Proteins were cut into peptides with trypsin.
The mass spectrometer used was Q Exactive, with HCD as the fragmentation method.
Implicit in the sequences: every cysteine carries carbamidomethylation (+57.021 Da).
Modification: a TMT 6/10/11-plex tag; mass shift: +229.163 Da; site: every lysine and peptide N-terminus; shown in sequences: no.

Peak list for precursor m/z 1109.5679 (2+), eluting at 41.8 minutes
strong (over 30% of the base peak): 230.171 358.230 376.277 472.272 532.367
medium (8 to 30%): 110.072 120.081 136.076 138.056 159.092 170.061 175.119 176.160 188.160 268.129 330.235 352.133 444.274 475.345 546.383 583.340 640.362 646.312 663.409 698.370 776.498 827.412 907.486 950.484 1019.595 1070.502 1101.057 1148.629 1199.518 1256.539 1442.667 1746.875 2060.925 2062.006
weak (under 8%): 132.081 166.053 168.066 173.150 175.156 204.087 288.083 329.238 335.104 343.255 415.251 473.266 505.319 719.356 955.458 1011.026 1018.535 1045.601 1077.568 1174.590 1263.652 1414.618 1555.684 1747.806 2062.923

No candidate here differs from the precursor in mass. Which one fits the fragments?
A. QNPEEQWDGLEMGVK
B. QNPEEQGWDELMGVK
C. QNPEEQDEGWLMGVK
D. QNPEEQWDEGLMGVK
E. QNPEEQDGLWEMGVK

Result: C, QNPEEQDEGWLMGVK.

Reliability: 99%
Fragment annotation: whole tag at 230.171; y1 at 376.277; b2 at 472.272; b1 at 358.230; y3 at 532.367; Imm-W at 159.092; y4 at 663.409; b7 at 1070.502; y5 at 776.498; a1 at 330.235; b5 at 827.412; b4 at 698.370; y8 at 1148.629; a2 at 444.274; y2 at 475.345; y7 at 1019.595; prec-NH3^2 at 1101.057; y13 at 1746.875; b10 at 1442.667; b9 at 1256.539; b6 at 955.458; y9 at 1263.652